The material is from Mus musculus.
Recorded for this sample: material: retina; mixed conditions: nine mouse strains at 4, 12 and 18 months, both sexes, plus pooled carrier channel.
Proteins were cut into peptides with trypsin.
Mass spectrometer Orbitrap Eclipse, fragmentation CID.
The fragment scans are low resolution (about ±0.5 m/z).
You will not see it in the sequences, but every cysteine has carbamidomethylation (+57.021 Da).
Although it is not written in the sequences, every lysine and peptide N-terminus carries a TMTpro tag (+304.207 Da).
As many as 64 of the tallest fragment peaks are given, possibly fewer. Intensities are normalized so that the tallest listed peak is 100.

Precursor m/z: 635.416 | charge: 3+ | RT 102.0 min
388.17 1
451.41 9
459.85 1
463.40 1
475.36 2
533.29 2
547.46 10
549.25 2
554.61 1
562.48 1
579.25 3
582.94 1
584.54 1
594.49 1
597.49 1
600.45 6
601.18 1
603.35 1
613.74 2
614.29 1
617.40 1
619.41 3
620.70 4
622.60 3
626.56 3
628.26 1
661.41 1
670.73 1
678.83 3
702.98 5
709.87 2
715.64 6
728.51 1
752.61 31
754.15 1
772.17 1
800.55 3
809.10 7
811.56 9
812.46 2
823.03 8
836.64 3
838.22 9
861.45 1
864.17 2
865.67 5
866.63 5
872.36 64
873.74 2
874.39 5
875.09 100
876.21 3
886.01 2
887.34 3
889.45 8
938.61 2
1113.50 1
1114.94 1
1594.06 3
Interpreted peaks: 811.56 [y(7)+], 622.60 [y(8)++ +K], 715.64 [y(9)++ +W], 475.36 [b(2)+ +GI], 547.46 [b(4)++ +WK], 702.98 [b(7)++ +PTL], 752.61 [b(8)++ +V], 809.10 [b(9)++ +I], 865.67 [b(10)++ +L], 812.46 [y(7)+ 13C]
Sequence: GIWKPTLVILR, very strong
Modifications: only the fixed ones
Monoisotopic mass: 1903.2268 Da
Intensity explained: 22%
Cleavages seen: 7 of 10
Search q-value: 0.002
Termini: one end was not made by the enzyme